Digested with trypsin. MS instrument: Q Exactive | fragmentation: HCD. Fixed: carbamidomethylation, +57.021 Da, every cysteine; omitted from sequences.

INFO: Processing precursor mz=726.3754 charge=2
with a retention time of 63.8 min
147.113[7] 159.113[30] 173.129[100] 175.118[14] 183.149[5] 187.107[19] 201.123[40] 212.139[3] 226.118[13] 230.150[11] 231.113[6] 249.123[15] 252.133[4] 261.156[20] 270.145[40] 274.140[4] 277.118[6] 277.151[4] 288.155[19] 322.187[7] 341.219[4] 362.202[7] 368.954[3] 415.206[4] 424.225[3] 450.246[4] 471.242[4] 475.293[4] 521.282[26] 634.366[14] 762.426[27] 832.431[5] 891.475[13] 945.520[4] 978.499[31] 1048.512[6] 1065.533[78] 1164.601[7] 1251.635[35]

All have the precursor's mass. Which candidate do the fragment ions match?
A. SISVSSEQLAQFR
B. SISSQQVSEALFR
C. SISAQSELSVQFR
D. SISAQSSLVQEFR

Answer: A

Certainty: high
Annotation:
  159.113 internal SV-28
  173.129 a(2)
  175.118 y(1)
  187.107 internal SV
  201.123 b(2)
  270.145 b(3)-18
  274.140 internal SVS
  288.155 b(3)
  322.187 y(2)
  450.246 y(3)
  521.282 y(4)
  634.366 y(5)
  762.426 y(6)
  891.475 y(7)
  978.499 y(8)
  1048.512 y(9)-17
  1065.533 y(9)
  1164.601 y(10)
  1251.635 y(11)